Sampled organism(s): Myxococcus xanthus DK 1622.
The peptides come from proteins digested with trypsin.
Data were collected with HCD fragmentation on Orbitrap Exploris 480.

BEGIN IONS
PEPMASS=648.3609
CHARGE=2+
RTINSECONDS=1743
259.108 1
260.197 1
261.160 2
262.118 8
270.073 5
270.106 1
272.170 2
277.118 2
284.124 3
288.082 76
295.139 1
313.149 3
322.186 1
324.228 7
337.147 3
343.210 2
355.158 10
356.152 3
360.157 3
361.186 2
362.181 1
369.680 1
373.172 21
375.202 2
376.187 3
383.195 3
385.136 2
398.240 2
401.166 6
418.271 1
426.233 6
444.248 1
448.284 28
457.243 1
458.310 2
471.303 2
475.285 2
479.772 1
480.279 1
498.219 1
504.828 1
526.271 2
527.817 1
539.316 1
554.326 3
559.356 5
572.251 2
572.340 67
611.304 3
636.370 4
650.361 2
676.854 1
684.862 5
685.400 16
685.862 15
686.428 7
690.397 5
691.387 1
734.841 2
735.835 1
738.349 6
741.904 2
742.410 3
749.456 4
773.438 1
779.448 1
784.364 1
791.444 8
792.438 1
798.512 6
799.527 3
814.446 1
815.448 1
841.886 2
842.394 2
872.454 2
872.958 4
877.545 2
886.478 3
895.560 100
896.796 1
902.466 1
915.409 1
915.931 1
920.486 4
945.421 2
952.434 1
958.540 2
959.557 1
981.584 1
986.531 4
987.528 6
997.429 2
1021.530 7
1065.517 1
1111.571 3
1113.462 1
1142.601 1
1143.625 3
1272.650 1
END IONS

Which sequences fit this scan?
GDDIPIIPGSALK (99%)

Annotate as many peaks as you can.
260.20 y2
475.29 y5
572.34 y6
798.51 y8
895.56 y9
448.28 y9^2+
504.83 y10^2+
288.08 b3
401.17 b4
498.22 b5
611.30 b6
554.33 y6-18
877.55 y9-18
270.07 b3-18
373.17 a4
313.15 int(PGSA)
324.23 int(IPI)
426.23 int(PGSAL)

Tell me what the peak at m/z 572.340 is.
The peak at m/z 572.340 is the ion y6, which here means the last 6 residues (PGSALK), charge 1+.

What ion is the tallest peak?
The ion y9 accounts for m/z 895.560: the last 9 residues (PIIPGSALK), charge 1+.

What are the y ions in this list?
y2, y5, y6, y8, y9 and y10.